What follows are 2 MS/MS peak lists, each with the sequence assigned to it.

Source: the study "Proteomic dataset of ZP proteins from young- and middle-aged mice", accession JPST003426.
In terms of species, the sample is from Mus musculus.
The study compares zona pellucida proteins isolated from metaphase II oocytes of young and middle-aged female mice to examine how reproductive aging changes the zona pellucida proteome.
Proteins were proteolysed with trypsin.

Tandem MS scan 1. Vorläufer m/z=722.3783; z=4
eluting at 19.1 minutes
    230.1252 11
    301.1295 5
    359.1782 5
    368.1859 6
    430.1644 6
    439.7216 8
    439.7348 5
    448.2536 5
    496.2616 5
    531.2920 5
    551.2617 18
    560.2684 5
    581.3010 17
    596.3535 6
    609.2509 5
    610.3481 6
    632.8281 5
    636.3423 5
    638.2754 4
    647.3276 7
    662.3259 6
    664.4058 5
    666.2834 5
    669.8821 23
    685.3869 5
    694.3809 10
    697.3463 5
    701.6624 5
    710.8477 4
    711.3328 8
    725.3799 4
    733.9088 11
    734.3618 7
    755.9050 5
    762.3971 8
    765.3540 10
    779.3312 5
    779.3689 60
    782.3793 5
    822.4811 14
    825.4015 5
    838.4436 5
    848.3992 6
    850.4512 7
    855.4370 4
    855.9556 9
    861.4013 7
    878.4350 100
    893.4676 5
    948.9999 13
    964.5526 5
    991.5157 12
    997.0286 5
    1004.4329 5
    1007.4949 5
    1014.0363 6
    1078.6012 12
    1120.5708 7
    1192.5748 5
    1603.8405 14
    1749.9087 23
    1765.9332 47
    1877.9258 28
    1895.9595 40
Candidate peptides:
1. (pyro)-QHKHDLLTEPDLGVTIDLINPDTYR: probable, 90%
Labelled peaks:
359.1782,b3-H2O
439.7216,y7++
496.2616,y8++
697.3463,b12-NH3++
734.3618,b13++
765.3540,y6
825.4015,b15-H2O++
855.4370,b7
861.4013,y7-NH3
878.4350,y7
991.5157,y8
1007.4949,y18-H2O++
1877.9258,b17-H2O
1895.9595,b17

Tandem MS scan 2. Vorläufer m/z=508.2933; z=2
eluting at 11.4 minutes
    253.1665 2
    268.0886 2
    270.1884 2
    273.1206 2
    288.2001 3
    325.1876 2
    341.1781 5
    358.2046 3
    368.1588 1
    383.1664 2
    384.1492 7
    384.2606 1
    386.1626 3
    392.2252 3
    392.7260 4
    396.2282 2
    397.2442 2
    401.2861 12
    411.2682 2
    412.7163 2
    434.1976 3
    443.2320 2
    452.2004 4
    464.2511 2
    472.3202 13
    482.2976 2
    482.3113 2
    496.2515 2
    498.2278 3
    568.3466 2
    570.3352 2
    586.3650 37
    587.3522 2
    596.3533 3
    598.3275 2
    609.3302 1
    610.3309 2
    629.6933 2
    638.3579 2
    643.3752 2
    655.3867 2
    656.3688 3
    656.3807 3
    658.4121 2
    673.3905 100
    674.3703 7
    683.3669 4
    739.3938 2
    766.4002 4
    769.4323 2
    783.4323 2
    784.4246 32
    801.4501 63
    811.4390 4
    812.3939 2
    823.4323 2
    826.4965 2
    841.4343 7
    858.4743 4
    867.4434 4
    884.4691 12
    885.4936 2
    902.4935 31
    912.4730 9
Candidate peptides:
1. ITQSNAILR: confident, 99%
Labelled peaks:
270.1884,y2-H2O
288.2001,y2
325.1876,b3-H2O
384.2606,y3-NH3
392.2252,y7-H2O++
401.2861,y3
443.2320,y8-NH3++
472.3202,y4
586.3650,y5
655.3867,y6-H2O
656.3688,y6-NH3
673.3905,y6
783.4323,y7-H2O
784.4246,y7-NH3
801.4501,y7
884.4691,y8-H2O
902.4935,y8